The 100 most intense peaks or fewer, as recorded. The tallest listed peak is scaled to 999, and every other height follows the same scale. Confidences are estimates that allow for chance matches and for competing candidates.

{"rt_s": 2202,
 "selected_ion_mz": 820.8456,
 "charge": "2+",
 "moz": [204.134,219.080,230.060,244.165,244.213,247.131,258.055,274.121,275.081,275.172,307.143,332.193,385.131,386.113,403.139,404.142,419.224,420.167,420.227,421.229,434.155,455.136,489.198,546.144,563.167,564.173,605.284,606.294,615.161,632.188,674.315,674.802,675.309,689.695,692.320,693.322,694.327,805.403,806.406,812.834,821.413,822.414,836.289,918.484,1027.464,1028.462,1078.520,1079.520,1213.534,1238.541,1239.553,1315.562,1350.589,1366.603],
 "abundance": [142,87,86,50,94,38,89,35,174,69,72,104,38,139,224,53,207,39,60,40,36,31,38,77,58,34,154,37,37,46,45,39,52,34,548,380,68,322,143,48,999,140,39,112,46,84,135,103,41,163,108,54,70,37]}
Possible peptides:
* C[Carbamidomethyl]NQC[Carbamidomethyl]C[Carbamidomethyl]IISGESGAGK (secure, 99%)
Mods: carbamidomethylation on C1, carbamidomethylation on C4 and carbamidomethylation on C5
Elemental formula: C62H105N21O25S3
Error: +0.8 ppm
Cleavages seen: 11 of 14
Protein: Unconventional myosin IB (EHI_110810, C4LUC7)
Location: 114-128
Measured neutral mass: 1639.677 Da
Assignments:
204.134	y2
258.055	b2-NH3
274.121	int(C[Carbamidomethyl]I)
275.081	b2
275.172	y3
332.193	y4
385.131	b3-H2O
386.113	b3-NH3
403.139	b3
404.142	b3 isotope
419.224	y5
420.227	y5 isotope
434.155	int(C[Carbamidomethyl]C[Carbamidomethyl]I)
546.144	b4-NH3
563.167	b4
564.173	b4 isotope
605.284	y7
674.315	y8-H2O
674.802	y13-H2O(2+)
675.309	y13-H2O(2+) isotope
692.320	y8
693.322	y8 isotope
694.327	y8 2nd isotope
805.403	y9
806.406	y9 isotope
836.289	b6
918.484	y10
1078.520	y11
1079.520	y11 isotope
1238.541	y12
1239.553	y12 isotope
1366.603	y13

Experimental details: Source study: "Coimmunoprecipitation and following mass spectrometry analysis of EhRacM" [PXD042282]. The biological material was derived from Entamoeba histolytica HM-1:IMSS. Experimental condition: strain: HM-1:IMSS; material: trophozoites; genotype: empty vector (pEhEx-HA mock); treatment: DSP crosslinking; medium: BIS medium; extract: anti-HA co-immunoprecipitation eluate. Proteins were digested with trypsin. Mass spectrometer used: Orbitrap Fusion Lumos.